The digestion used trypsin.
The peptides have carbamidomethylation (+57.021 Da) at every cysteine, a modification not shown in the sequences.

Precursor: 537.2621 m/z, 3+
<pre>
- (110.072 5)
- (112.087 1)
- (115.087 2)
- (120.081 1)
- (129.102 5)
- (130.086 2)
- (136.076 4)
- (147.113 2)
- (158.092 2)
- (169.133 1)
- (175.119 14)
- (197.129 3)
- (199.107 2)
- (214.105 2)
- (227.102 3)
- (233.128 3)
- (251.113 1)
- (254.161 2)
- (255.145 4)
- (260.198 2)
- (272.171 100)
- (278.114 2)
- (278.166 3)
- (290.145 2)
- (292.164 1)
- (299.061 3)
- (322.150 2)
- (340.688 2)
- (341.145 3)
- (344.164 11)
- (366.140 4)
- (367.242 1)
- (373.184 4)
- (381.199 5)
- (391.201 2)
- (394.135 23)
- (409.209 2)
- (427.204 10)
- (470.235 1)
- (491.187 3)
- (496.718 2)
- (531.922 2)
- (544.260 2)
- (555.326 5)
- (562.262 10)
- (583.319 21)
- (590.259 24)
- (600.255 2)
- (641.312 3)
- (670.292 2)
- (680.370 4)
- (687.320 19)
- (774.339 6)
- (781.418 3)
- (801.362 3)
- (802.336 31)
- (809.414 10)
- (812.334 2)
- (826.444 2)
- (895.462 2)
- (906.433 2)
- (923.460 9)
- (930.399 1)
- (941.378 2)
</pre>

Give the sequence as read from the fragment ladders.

Taking the precursor at m/z 537.2621 with its charge of 3+, we get a neutral mass of 1608.764 Da.

Series: y; read from: C-terminus; start: water plus a proton (19.018):
y1 175.119: +156.101 = R
y2 290.145: +115.026 = perhaps D
y3 427.204: +137.059 = H
y5 687.320: +260.116 = a mass that would fit L/I + M(+15.99), or P + Y
y6 801.362: +114.042 = N
y7 930.399: +129.037 = E
Between the last y ion and the whole peptide (MH+): 679.37 = an unassigned stretch

b ions in order from the N-terminus, measured from a proton (1.007):
b 373.184: +372.177 = perhaps W + W
b 470.235: +97.051 = P
b 583.319: +113.084 = L/I
b 680.370: +97.051 = P
b 809.414: +129.044 = E
b 923.460: +114.046 = N

Putting the steps together: [gap 372.177]PLPEN[gap 260.116]H[gap 115.026]R. This is not a full sequence. Mass does not tell L from I, so L stands for either.

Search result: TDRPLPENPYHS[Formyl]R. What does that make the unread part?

Gap 372.177 -> TDR (372.176)
Gap 260.116 -> PY (260.116)
Gap 115.026 -> S[Formyl] (115.027)
The peptide's calculated mass is 1608.764 Da.

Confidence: 90%
Fragment matches: 175.119 y1, 290.145 y2, 427.204 y3, 214.105 y3^2, 687.320 y5, 344.164 y5^2, 801.362 y6, 930.399 y7, 373.184 b3, 470.235 b4, 583.319 b5, 292.164 b5^2, 680.370 b6, 340.688 b6^2, 809.414 b7, 923.460 b8, 158.092 y1-NH3, 670.292 y5-NH3, 562.262 y9-NH3^2, 906.433 b8-NH3, 555.326 a5, 781.418 a7, 895.462 a8, 341.145 int. PEN, 367.242 int. RPL, 110.072 immonium H, 112.087 immonium R-NH3, 136.076 immonium Y